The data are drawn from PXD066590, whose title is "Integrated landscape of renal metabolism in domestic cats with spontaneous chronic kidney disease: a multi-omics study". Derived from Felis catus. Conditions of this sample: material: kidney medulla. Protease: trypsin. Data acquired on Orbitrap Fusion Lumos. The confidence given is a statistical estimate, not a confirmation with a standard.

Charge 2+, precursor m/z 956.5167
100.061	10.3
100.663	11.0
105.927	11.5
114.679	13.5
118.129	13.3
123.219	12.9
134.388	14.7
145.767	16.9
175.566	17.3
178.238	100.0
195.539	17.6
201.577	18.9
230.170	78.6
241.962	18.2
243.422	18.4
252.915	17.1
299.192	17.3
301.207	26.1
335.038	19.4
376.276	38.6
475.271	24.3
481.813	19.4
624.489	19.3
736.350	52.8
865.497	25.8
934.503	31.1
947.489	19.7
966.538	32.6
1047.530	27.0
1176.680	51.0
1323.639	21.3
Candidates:
#1 [TMT6plex]-ASSTC[Carbamidomethyl]PLTFENVK[TMT6plex] [0.99]
Formula: C78[13C]8H140N18[15N]2O26S
Calculated mass: 1911.0177 Da
Precursor mass error: +0.6 ppm
Share of listed intensity explained: 46%
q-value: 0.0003
Organism: Felis catus
Neutral mass: 1911.019 Da
Interpreted peaks:
100.061	10.3 "none"
100.663	11.0 "none"
105.927	11.5 "none"
114.679	13.5 "none"
118.129	13.3 "none"
123.219	12.9 "none"
134.388	14.7 "none"
145.767	16.9 "none"
175.566	17.3 "none"
178.238	100.0 "none"
195.539	17.6 "none"
201.577	18.9 "none"
230.170	78.6 "cleaved tag"
241.962	18.2 "none"
243.422	18.4 "none"
252.915	17.1 "none"
299.192	17.3 "none"
301.207	26.1 "b1+"
335.038	19.4 "none"
376.276	38.6 "y1+"
475.271	24.3 "b3+"
481.813	19.4 "none"
624.489	19.3 "none"
736.350	52.8 "b5+"
865.497	25.8 "y5+"
934.503	31.1 "none"
947.489	19.7 "none"
966.538	32.6 "y6+"
1047.530	27.0 "b8+"
1176.680	51.0 "y8+"
1323.639	21.3 "b10+"